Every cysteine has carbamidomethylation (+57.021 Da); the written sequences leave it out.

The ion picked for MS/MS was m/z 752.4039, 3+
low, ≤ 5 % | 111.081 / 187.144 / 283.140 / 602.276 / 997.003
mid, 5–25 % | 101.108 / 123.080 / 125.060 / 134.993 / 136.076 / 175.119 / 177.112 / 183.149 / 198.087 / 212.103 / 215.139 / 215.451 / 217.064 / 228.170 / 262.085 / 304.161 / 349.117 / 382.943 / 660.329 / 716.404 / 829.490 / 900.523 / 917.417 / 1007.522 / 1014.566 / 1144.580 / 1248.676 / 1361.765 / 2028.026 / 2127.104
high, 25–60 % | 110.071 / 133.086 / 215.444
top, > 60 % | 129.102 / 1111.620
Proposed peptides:
- KVSDLYGMIHPNALNNLTVR (prob. 99%)
Modified residues: none | Chemical formula: C99H163N29O29S | Error: +0.3 ppm | Matched intensity: 47% | Protein: Rehydrin (slr1198, P73348) | Protein positions: 103-122 | Precursor neutral mass: 2254.190 Da
Ions assigned: 101.108 (a1), 110.071 (imm H), 136.076 (imm Y), 175.119 (y1), 187.144 (internal-LT-28), 212.103 (internal-PN), 215.139 (internal-LT), 228.170 (b2), 283.140 (internal-PNA), 716.404 (y6), 829.490 (y7), 900.523 (y8), 1007.522 (b9), 1014.566 (y9), 1111.620 (y10), 1144.580 (b10), 1248.676 (y11), 1361.765 (y12), 2028.026 (y18), 2127.104 (y19)

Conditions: Sample source (organism): Synechocystis sp. PCC 6803. Recorded for this sample: strain: PCC 6803 wild type; material: cells; genotype: wild type carrying rhamnose-inducible FLAG-tagged protein plasmid; medium: CD medium, high-density cultivation; time: 24 h after rhamnose induction; extract: anti-FLAG co-immunoprecipitation eluate. enzyme=trypsin. Instrument for these spectra: Q Exactive HF. Charge deconvolution was applied to those fragments whose charge was readable.